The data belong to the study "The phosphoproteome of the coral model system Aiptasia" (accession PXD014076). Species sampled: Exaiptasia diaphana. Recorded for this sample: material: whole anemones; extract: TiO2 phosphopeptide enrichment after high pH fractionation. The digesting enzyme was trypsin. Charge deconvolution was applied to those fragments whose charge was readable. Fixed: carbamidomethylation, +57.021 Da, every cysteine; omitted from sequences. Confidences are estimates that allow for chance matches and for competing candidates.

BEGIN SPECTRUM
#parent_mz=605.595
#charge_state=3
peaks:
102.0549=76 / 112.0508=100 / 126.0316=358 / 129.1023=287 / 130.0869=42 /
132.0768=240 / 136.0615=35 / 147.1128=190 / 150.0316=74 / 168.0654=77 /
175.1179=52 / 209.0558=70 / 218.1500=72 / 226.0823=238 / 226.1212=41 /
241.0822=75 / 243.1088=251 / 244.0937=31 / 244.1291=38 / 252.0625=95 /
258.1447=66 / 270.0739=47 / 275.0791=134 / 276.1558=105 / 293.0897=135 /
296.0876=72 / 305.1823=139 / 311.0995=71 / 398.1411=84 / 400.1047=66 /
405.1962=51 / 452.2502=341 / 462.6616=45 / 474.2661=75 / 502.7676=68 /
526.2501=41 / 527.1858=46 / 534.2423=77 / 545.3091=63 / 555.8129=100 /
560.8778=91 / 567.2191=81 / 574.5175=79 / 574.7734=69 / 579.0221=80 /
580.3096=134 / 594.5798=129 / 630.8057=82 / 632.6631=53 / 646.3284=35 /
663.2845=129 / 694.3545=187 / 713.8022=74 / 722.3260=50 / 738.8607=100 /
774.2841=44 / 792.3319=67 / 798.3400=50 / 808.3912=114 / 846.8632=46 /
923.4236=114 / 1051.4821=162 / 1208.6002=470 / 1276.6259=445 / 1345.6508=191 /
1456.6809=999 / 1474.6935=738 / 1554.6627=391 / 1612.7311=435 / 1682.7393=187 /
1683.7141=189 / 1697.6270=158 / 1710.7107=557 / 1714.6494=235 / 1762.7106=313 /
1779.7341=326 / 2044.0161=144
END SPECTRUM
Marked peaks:
147.1128: y1 +K
218.1500: y2 +A
305.1823: y3 +S
452.2502: y4 +F
580.3096: y5 +Q
694.3545: y6 +N
808.3912: y7 +N
923.4236: y8 +D
1051.4821: y9 +Q
526.2501: y9^2
1276.6259: y11 +PK
243.1088: b2 +NQ
129.1023: y1-18
130.0869: y1-17
1345.6508: y12-98
713.8022: y12-17^2
1474.6935: y13-98
1554.6627: y13-18
1683.7141: y14-17
226.0823: b2-17
102.0549: imm. E
Possible peptides:
1) NQES(ph)PKQDNNQFSAK, 99%
PTMs: phosphorylation on S4 | Molecular formula: C71H112N23O31P | Share of listed intensity explained: 37% | Source protein: Ion transport domain-containing protein (A0A913WT18) | Organism: Exaiptasia diaphana | Measured neutral mass: 1813.763 Da | Order taken from the database: N1-Q2, E3-S4, P5-K6